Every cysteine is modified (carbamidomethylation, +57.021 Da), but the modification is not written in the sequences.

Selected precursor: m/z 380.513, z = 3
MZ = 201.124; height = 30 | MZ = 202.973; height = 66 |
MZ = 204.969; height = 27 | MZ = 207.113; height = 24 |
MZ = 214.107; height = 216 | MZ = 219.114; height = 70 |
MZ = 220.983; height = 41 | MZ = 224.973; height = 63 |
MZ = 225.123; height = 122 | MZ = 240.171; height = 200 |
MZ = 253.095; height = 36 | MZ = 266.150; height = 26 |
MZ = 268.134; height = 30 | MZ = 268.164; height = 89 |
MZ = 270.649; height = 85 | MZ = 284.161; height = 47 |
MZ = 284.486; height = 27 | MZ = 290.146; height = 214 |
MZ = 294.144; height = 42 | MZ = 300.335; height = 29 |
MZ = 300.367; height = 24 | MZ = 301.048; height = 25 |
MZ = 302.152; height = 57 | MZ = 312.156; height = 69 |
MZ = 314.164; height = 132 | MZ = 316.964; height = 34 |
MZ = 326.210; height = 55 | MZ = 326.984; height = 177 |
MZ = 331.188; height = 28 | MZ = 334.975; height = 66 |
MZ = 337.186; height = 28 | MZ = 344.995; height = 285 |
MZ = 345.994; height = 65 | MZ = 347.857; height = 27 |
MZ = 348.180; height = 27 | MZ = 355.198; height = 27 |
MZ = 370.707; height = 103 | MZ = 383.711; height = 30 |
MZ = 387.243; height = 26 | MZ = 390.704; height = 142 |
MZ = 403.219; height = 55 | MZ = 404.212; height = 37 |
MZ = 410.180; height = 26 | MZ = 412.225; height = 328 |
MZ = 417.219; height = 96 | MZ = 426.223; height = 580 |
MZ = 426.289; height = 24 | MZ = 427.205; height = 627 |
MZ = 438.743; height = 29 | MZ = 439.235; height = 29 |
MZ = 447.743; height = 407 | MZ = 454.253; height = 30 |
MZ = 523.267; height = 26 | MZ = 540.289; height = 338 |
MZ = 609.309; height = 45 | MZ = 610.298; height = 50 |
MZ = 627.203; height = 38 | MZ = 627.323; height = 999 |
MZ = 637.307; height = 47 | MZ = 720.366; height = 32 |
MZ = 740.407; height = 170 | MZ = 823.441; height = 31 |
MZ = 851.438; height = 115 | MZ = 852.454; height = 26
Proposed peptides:
- FAT(+79.97)LSLHDR (secure)
Mods: phosphorylation on T3 | Molecular formula: C47H75N14O17P | Explained intensity: 57% | Cleavages seen: 6 of 8 | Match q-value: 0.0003 | Source protein: WD repeat-containing protein 20 (WDR20, Q8TBZ3) | Position in protein: 461-469 | Measured neutral mass: 1138.517 Da | Order not fixed by the main ion series: F1-A2, D8-R9
Matched peaks:
ion	m/z
int. LS	201.124
y3 2+	214.107
b2	219.114
int. HD	253.095
y4 2+	270.649
y2	290.146
b3-H3PO4	302.152
y5 2+	314.164
precursor-H3PO4 3+	347.857
y6 2+	370.707
y3-NH3	410.180
y7-H3PO4 2+	412.225
y3	427.205
y8-H3PO4 2+	447.743
y4-NH3	523.267
y4	540.289
y5-H2O	609.309
y5-NH3	610.298
y5	627.323
y6	740.407
y7-H3PO4	823.441

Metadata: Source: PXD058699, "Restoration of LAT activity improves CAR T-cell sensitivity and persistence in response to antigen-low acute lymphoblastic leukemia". This one is from Homo sapiens. Experimental condition: strain: Jurkat (CD22BBz CAR clone) co-incubated with NALM6; material: cells; time: 15 min co-incubation; extract: phosphopeptides (TiO2 and Fe-NTA enrichment); fraction: high pH fraction 6. For digestion, trypsin was used. Fragmentation was carried out by HCD, with Q Exactive HF-X as the instrument.